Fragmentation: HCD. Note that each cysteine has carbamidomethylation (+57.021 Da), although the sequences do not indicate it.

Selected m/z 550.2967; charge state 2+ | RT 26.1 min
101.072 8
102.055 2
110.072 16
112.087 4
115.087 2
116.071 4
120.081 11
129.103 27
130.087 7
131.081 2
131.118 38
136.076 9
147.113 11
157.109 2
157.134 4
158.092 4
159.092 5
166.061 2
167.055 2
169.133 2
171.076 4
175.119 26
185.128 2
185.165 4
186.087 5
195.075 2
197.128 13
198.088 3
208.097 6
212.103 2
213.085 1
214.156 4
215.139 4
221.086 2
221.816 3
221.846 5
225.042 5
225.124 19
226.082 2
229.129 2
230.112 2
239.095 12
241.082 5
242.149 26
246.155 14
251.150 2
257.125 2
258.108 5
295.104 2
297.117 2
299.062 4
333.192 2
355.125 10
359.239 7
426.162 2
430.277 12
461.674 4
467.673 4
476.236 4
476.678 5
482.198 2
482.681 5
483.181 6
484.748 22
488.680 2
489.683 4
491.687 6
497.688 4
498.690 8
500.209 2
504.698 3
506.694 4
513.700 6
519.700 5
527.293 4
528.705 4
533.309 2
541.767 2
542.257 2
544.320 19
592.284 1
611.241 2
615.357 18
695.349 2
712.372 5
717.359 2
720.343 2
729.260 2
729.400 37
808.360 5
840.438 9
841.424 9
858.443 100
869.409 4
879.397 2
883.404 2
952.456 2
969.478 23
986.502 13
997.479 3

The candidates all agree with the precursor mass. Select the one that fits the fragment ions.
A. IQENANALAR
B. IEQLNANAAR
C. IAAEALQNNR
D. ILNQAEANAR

A, which is IQENANALAR. Counting the matched b and y ions gives 10 for A, 4 for B, 3 for C and 3 for D.

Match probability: 0.99
Peaks accounted for: {"101.072": "immonium Q", "102.055": "immonium E", "112.087": "immonium R-NH3", "157.109": "y1-H2O", "157.134": "internal-AL-CO", "158.092": "y1-NH3", "175.119": "y1", "185.128": "internal-AL", "186.087": "internal-NA", "214.156": "a2", "225.124": "b2-NH3", "229.129": "y2-NH3", "230.112": "internal-QE-CO", "242.149": "b2", "246.155": "y2", "257.125": "internal-ANA", "258.108": "internal-QE", "359.239": "y3", "430.277": "y4", "484.748": "y9-H2O++", "527.293": "y5-NH3", "544.320": "y5", "615.357": "y6", "712.372": "y7-NH3", "729.400": "y7", "840.438": "y8-H2O", "858.443": "y8", "969.478": "y9-NH3", "986.502": "y9"}